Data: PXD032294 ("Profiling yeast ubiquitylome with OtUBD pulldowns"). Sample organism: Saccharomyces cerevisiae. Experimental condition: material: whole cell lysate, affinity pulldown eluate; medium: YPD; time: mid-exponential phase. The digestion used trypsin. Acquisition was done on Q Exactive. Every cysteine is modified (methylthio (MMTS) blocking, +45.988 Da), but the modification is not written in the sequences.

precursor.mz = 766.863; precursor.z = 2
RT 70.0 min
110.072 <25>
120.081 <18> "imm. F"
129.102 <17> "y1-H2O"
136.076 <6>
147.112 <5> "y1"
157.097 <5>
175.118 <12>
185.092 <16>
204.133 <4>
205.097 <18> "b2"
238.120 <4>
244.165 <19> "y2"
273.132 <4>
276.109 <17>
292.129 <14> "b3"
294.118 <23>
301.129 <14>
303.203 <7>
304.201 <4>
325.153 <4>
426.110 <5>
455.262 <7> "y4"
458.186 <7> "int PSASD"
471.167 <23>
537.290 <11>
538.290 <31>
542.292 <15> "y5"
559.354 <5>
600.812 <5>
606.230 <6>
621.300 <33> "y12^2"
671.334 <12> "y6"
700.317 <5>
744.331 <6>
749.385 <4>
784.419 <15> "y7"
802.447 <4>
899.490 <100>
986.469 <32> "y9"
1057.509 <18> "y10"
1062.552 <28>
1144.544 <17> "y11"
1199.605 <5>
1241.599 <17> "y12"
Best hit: FGSPSASDIESPNPK
Confidence in the match: 0.99
Other candidates: none close
Modifications: none | Elemental formula: C66H101N17O25 | Calculated mass: 1531.7155 Da | Explained intensity: 41% | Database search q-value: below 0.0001 | Observed mass: 1531.711 Da